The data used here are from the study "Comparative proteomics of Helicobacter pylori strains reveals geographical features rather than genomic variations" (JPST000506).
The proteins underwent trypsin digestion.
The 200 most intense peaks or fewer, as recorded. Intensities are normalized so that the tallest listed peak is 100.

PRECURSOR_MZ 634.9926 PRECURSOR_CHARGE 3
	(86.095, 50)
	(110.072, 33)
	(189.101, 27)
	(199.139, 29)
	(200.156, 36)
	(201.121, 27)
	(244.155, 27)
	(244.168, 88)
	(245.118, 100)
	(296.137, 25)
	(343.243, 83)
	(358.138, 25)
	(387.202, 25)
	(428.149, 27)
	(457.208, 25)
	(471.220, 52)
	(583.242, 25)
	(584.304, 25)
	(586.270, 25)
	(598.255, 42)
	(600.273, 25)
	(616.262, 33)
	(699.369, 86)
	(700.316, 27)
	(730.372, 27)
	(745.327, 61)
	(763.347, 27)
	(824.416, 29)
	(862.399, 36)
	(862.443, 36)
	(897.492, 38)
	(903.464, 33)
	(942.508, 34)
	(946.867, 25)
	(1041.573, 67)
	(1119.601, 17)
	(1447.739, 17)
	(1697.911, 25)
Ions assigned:
86.095 → Imm-L/I
244.168 → y2
358.138 → int ENN
428.149 → b4-H2O
457.208 → int VENN
471.220 → int NNEI
598.255 → b6-H2O
616.262 → b6
745.327 → b7-H2O
862.399 → b8
1041.573 → y9
Candidates:
* ENDSVAFVVENNEIVPK [weak, 60%]